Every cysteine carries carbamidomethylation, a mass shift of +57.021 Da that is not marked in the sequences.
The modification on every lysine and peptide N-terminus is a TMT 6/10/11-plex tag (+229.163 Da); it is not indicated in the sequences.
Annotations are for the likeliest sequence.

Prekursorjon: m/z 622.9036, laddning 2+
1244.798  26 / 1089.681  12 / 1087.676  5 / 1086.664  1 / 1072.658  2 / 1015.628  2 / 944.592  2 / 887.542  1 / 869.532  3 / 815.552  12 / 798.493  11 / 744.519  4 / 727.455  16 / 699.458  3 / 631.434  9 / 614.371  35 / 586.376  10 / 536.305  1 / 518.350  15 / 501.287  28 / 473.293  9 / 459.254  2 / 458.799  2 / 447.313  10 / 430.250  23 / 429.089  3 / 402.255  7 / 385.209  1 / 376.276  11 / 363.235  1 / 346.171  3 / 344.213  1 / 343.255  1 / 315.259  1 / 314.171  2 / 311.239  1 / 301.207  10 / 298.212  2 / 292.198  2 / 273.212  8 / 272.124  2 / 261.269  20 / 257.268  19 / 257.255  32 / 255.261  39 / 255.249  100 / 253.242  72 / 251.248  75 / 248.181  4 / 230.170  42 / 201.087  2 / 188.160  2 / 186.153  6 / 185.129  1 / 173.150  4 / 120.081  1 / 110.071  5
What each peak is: 376.276 -> y(1) | 447.313 -> y(2) | 518.350 -> y(3) | 631.434 -> y(4) | 744.519 -> y(5) | 815.552 -> y(6) | 944.592 -> y(7) | 301.207 -> b(1) | 430.250 -> b(2) | 501.287 -> b(3) | 614.371 -> b(4) | 727.455 -> b(5) | 798.493 -> b(6) | 869.532 -> b(7) | 273.212 -> a(1) | 402.255 -> a(2) | 473.293 -> a(3) | 586.376 -> a(4) | 699.458 -> a(5) | 1244.798 -> parent | 298.212 -> int ALI | 314.171 -> int EAL | 230.170 -> intact tag
Proposed peptide: AEALIAAK [99%]
Mods: only the fixed ones; Precursor error: +1.7 ppm; Matched intensity: 41%; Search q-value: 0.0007; Source protein: Aspartate aminotransferase (A0A3Q2FD41); Observed mass: 1243.793 Da

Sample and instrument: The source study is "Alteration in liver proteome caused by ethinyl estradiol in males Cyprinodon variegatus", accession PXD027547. Source species: Cyprinodon variegatus. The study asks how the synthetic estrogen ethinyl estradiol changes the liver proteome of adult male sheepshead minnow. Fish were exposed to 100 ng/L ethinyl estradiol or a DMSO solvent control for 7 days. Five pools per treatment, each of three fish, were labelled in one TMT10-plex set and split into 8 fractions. Conditions of this sample: run type: fraction series; material: liver; sex: male; TMT mix: 5 ethinyl estradiol 100 ng/L pools and 5 solvent control (DMSO) pools; time: 7 days exposure. Cleaved with trypsin. Note that the instrument was LTQ Orbitrap Elite.